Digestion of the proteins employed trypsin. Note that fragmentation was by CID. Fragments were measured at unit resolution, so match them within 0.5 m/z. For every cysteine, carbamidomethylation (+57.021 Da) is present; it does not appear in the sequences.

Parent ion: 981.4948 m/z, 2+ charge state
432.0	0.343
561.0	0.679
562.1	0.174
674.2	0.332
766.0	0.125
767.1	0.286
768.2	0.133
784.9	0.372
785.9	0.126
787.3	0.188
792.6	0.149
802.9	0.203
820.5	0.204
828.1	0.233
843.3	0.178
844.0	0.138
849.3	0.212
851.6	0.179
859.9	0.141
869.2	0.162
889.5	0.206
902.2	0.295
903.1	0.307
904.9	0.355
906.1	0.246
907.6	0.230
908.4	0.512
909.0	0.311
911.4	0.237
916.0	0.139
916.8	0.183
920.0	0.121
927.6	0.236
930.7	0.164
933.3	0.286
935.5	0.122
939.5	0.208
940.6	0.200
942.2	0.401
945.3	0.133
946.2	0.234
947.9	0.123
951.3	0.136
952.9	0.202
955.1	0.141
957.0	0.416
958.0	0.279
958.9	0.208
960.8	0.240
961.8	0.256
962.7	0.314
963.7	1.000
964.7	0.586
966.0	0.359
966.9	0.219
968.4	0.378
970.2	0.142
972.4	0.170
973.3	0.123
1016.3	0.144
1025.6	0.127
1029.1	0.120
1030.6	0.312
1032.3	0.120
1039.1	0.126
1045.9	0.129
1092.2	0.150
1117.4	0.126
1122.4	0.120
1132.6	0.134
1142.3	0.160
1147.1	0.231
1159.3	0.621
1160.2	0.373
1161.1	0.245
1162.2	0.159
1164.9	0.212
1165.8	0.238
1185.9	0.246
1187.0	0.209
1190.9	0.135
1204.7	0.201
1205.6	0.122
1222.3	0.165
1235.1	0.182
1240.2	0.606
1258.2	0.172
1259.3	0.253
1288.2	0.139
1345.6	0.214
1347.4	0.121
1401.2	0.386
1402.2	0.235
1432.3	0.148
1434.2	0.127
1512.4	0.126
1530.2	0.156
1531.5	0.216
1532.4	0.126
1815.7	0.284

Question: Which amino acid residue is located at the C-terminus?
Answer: K, lysine.

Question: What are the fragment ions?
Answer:
y3: 432.0
y4: 561.0
y5: 674.2
y6: 787.3
y8: 1030.6
y9: 1159.3
y11: 1345.6
y12: 1432.3
b17: 1815.7
parent-H2O++: 972.4
y4 isotope: 562.1
y9 isotope: 1160.2

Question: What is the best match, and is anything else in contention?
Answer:
- AAQASTSSVEENLLEWVK, probability 99%

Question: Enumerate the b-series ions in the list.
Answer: b17.